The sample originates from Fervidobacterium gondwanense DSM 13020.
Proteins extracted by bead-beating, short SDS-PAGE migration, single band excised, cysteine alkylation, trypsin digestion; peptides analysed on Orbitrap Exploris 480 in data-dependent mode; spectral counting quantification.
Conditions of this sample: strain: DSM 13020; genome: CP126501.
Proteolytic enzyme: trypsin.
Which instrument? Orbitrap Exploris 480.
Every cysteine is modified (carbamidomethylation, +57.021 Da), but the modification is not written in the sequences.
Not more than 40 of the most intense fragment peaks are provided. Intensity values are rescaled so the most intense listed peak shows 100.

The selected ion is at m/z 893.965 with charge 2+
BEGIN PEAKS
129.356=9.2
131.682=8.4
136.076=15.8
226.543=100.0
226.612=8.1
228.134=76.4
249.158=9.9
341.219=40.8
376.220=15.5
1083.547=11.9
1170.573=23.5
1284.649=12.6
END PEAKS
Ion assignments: 376.22 is y(4), 1083.55 is y(10), 1170.57 is y(11) +S, 228.13 is b(2) +IN, 341.22 is b(3) +L, 136.08 is immonium Y
Call: INLYISNETSYITAGK (90%)
Molecular formula: C80H127N19O27; Calculated monoisotopic mass: 1785.9149 Da; Bond coverage: 5 of 15; Protein: DRTGG domain-containing protein (SAMN02745226_01512, A0A1M7T3U1); Taxon: Fervidobacterium gondwanense